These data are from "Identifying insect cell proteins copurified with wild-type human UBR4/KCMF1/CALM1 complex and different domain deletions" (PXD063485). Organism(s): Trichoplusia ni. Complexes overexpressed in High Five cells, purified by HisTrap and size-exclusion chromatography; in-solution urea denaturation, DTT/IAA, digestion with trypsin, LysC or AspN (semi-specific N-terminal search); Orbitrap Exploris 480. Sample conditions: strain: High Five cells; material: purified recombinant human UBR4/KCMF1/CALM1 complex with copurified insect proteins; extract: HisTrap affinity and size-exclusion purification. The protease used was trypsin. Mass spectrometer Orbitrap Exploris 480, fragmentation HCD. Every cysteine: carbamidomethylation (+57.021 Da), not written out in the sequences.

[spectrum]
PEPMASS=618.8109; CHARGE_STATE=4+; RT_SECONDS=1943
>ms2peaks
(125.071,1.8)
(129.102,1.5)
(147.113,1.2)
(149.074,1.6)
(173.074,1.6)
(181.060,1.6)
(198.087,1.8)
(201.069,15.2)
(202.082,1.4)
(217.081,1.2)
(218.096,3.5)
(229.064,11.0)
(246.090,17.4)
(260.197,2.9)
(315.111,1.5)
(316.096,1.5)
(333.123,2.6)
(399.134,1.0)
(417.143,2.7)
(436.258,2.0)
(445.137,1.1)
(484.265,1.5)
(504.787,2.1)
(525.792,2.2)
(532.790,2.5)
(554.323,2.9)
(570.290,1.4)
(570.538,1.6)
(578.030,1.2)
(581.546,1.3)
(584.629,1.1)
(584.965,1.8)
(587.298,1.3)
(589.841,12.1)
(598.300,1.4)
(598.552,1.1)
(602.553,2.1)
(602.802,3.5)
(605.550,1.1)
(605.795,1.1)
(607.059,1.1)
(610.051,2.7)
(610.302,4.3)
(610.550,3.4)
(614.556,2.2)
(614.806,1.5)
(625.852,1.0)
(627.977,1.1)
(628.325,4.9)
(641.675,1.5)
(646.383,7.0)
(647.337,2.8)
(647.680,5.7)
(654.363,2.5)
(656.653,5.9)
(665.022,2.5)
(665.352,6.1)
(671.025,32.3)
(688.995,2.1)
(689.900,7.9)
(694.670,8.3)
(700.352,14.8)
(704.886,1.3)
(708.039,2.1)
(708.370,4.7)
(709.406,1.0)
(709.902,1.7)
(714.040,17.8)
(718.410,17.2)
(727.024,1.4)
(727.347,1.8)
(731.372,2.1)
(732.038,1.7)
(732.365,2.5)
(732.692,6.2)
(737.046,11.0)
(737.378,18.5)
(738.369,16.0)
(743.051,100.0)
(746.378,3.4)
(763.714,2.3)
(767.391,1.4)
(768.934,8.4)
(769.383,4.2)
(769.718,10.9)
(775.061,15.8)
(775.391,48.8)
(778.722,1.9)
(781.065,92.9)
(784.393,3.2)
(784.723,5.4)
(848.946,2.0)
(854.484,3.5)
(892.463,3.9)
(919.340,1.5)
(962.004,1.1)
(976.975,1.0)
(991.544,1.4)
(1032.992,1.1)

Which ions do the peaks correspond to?
* 743.051 = y20^3+
* 781.065 = y21^3+
* 671.025 = y18^3+
* 714.040 = y19^3+
* 246.090 = b2
* 718.410 = y13^2+
* 589.841 = y10^2+
* 229.064 = b2-17
* 768.934 = y14^2+
* 689.900 = y12^2+
* 646.383 = y11^2+
* 892.463 = y16^2+
* 218.096 = a2
* 854.484 = y7-17
* 554.323 = y9^2+
* 260.197 = y2
* 333.123 = b3
* 614.556 = precursor-17^4+
* 504.787 = y8^2+
* 848.946 = y15^2+
* 436.258 = y7^2+
* 709.902 = y13-17^2+
* 129.102 = y1-18
* 614.806 = precursor-17^4+ 13C
* 315.111 = b3-18
* 919.340 = b8-17
* 316.096 = b3-17
* 991.544 = y8-17
* 202.082 = NS internal
* 147.113 = y1
* 217.081 = SE internal
* 445.137 = b4-17
* 962.004 = y17-17^2+
* 709.406 = y13-18^2+

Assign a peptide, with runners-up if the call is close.
MNSEARSCTGSLAVHPRSRDIK (0.99)

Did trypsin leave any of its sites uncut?
Total missed: 3 (after R6, R17 and R19).

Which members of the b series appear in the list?
b2 and b3.

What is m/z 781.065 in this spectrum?
That's y21^3+ at m/z 781.065, in other words the last 21 residues (NSEARSCTGSLAVHPRSRDIK), charge 3+.